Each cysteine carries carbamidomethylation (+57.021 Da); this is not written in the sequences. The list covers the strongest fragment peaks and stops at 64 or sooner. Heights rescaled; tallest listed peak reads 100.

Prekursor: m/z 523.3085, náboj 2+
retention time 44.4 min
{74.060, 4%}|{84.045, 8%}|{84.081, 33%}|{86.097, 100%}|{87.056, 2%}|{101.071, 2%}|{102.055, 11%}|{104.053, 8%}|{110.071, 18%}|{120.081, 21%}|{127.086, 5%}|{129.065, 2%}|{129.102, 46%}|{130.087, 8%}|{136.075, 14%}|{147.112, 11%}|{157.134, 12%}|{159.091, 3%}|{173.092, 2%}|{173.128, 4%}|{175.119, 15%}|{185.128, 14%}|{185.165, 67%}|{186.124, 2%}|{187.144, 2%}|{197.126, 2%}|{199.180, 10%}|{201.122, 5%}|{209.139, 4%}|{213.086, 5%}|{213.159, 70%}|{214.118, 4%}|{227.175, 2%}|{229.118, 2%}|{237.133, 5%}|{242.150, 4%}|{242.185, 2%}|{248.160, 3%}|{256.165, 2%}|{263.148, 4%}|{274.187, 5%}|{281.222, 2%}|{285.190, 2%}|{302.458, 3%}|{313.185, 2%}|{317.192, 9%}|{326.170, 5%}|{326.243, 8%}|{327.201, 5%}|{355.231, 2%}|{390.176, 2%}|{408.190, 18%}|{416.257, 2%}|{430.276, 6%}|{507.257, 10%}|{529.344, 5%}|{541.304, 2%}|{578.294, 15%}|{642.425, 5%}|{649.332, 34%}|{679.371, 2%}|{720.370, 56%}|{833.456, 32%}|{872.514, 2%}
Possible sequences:
1) VLIAAAVCTK (99%)
Modifications: only the fixed ones | Elemental formula: C46H84N12O13S | Bond coverage: 8 of 9 | Source protein: Coatomer subunit delta (A0A7M7G9J5) | Location: 2-11 | Order taken from the database: V1-L2
Assignments:
74.06: immonium T
84.08: immonium K-NH3
86.10: immonium L/I
129.10: y1-H2O
130.09: y1-NH3
147.11: y1
157.13: int IA-CO
185.13: int IA
185.17: a2
199.18: int LI-CO
213.16: b2
214.12: int AAA
227.18: int LI
242.15: int AAV
248.16: y2
256.17: int IAA
313.19: int AAAV
326.24: b3
327.20: int IAAA
390.18: y3-H2O
408.19: y3
507.26: y4
578.29: y5
649.33: y6
720.37: y7
833.46: y8

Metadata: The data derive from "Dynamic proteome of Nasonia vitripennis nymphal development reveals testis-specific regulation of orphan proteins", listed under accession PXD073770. Sample source (organism): Nasonia vitripennis. enzyme=trypsin. The instrument in this experiment was Q Exactive HF.